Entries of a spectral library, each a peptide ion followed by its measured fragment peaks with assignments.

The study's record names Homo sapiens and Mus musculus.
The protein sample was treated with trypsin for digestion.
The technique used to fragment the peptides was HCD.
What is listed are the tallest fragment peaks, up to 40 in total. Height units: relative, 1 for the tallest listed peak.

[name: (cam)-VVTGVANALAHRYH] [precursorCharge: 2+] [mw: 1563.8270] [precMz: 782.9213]
ion 110.072: 0.111 Imm-H,
ion 120.081: 0.077,
ion 129.102: 1.000 a1,
ion 130.086: 0.047,
ion 136.076: 0.089 Imm-Y,
ion 147.113: 0.052,
ion 156.077: 0.113 y1,
ion 175.119: 0.068,
ion 177.102: 0.072,
ion 183.149: 0.050,
ion 201.123: 0.044 int VT,
ion 204.134: 0.046,
ion 228.171: 0.917 a2,
ion 256.165: 0.337 b2,
ion 258.145: 0.051 int VTG,
ion 319.140: 0.050 y2,
ion 357.213: 0.137 b3,
ion 396.224: 0.168 b4-H2O,
ion 414.234: 0.088 b4,
ion 475.242: 0.106 y3,
ion 485.309: 0.046 a5,
ion 513.303: 0.083 b5,
ion 612.299: 0.124 y4,
ion 655.342: 0.096 y12²⁺,
ion 683.337: 0.127 y5,
ion 705.381: 0.056 b13²⁺,
ion 769.421: 0.078 b8,
ion 773.906: 0.048,
ion 774.408: 0.067 precursor-NH3²⁺,
ion 796.420: 0.100 y6,
ion 867.458: 0.082 y7,
ion 915.484: 0.044,
ion 981.503: 0.147 y8,
ion 1052.538: 0.261 y9,
ion 1172.618: 0.060,
ion 1208.629: 0.165 y11,
ion 1292.651: 0.049 y12-NH3,
ion 1309.676: 0.447 y12,
ion 1408.747: 0.044 y13,
ion 1409.751: 0.053 y13 M+1
END
Est. probability: 0.85

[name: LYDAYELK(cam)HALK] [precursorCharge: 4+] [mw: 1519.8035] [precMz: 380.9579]
ion 102.055: 0.042 Imm-E,
ion 110.072: 0.146 Imm-H,
ion 119.049: 0.062,
ion 120.081: 0.507,
ion 129.102: 0.274 y1-H2O,
ion 130.087: 0.087 y1-NH3,
ion 136.076: 1.000 Imm-Y,
ion 141.102: 0.067,
ion 143.118: 0.108,
ion 147.113: 0.131 y1,
ion 159.077: 0.119,
ion 169.133: 0.072,
ion 175.119: 0.176,
ion 186.124: 0.037,
ion 197.129: 0.106,
ion 199.181: 0.088,
ion 204.134: 0.055,
ion 207.113: 0.075,
ion 215.139: 0.035,
ion 219.149: 0.042,
ion 233.092: 0.042,
ion 249.160: 0.085 a2,
ion 251.103: 0.039 int YD-CO,
ion 260.197: 0.040 y2,
ion 267.149: 0.041,
ion 274.102: 0.047,
ion 279.097: 0.040 int YD,
ion 288.203: 0.049,
ion 293.113: 0.037 int YE,
ion 301.187: 0.100,
ion 310.212: 0.059,
ion 331.233: 0.035 y3,
ion 351.203: 0.040,
ion 392.182: 0.043 b3,
ion 439.268: 0.042 y7-H2O²⁺,
ion 468.295: 0.050 y4,
ion 506.273: 0.129,
ion 529.804: 0.064 y8²⁺,
ion 653.412: 0.036 y5,
ion 766.492: 0.039 y6
END
Est. probability: 0.85